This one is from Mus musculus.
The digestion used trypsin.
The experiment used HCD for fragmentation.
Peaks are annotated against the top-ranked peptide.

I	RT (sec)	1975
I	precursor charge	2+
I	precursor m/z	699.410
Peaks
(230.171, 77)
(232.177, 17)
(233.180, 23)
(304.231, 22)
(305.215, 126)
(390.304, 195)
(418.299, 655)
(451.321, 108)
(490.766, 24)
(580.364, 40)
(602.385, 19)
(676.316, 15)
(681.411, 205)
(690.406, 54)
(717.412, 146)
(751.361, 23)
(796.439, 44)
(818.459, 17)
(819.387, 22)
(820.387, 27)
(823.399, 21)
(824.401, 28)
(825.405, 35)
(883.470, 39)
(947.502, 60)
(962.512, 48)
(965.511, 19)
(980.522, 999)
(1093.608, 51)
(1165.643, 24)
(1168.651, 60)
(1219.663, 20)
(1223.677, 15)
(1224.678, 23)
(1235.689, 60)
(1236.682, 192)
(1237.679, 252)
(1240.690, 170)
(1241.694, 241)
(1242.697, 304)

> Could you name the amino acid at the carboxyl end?
K (lysine).

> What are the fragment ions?
305.22 [intact tag] | 390.30 [a1] | 418.30 [b1] | 451.32 [y1] | 490.77 [y6++] | 580.36 [y2] | 602.39 [b3] | 681.41 [y3] | 690.41 [precursor-H2O++] | 717.41 [b4] | 796.44 [y4] | 818.46 [b5] | 883.47 [y5] | 947.50 [b6] | 962.51 [y6-H2O] | 980.52 [y6]

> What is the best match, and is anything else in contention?
[TMTpro]-LPSDTEK[TMTpro]
ID confidence: confident